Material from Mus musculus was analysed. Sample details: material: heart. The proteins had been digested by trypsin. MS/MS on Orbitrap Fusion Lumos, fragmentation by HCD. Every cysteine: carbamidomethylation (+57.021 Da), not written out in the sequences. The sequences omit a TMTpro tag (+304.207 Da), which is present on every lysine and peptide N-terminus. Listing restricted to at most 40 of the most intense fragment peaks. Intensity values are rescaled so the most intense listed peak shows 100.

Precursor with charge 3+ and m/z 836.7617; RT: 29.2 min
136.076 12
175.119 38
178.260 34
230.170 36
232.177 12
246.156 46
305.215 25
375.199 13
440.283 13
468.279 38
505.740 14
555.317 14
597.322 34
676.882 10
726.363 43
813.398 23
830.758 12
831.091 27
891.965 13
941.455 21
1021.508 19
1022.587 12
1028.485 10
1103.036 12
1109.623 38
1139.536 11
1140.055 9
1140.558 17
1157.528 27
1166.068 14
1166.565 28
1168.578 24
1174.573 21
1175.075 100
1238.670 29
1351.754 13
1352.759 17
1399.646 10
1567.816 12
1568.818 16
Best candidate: YEESQSELESSQKEAR
Estimated probability: 0.99
Next best: -
Modifications: only the fixed ones
Precursor error: -0.2 ppm
Intensity explained: 61%
Order taken from the database: S11-K13
Ions assigned: {"136.076": "imm Y", "175.119": "y(1)", "246.156": "y(2)", "305.215": "cleaved tag", "375.199": "y(3)", "440.283": "a(1)", "468.279": "b(1)", "555.317": "y(7)++", "597.322": "b(2)", "726.363": "b(3)", "813.398": "b(4)", "830.758": "precursor-H2O+++", "831.091": "precursor-NH3+++", "891.965": "y(13)++", "941.455": "b(5)", "1022.587": "y(6)", "1028.485": "b(6)", "1109.623": "y(7)", "1157.528": "b(7)", "1238.670": "y(8)", "1351.754": "y(9)", "1352.759": "y(9) isotope", "1399.646": "b(9)", "1567.816": "y(11)", "1568.818": "y(11) isotope"}